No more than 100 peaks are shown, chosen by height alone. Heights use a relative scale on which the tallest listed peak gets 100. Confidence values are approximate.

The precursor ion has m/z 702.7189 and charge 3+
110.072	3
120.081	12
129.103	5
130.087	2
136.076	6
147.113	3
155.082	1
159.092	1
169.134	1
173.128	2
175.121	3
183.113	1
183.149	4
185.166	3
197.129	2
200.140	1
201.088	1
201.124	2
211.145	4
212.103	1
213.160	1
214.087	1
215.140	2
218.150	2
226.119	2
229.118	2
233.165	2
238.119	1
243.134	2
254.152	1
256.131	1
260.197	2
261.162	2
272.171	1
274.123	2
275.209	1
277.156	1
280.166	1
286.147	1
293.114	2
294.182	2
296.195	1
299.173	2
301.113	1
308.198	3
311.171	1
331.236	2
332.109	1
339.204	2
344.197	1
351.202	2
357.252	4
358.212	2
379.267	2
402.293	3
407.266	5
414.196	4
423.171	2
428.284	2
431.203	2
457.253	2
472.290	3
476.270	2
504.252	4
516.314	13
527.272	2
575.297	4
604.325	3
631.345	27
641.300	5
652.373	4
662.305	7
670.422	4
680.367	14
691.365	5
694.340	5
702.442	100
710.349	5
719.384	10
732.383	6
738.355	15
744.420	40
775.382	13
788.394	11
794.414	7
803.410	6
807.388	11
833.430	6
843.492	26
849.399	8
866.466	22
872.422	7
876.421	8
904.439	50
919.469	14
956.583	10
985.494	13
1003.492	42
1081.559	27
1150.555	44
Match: KTSETDIEVFLVIDGQLAK [0.99]
PTMs: none; Explained intensity: 45%; Measured neutral mass: 2105.135 Da; Residues the ladder does not order: K1-S3, E4-D6, G15-Q16
Assignments: 904.439 is b8, 1150.555 is b10, 1003.492 is b9, 744.420 is y7, 631.345 is y6, 843.492 is y8, 985.494 is b9-H2O, 516.314 is y5, 775.382 is b7, 120.081 is Imm-F, 956.583 is y9, 662.305 is b6, 129.103 is y1-H2O, 414.196 is int(IDGQ), 185.166 is int(LV-CO), 147.113 is y1, 331.236 is y3, 233.165 is int(FL-CO), 201.124 is y2-NH3, 229.118 is int(DI), 215.140 is int(IE-CO), 218.150 is y2, 261.162 is int(FL), 243.134 is int(IE), 299.173 is b3-H2O, 130.087 is y1-NH3, 213.160 is int(LV), 159.092 is b3++, 301.113 is int(DGQ), 200.140 is y2-H2O

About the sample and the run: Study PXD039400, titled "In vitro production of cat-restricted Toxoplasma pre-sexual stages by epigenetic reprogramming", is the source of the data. Species in the dataset: Homo sapiens and Toxoplasma gondii RH. The protease used was trypsin. Data were collected on Q Exactive HF.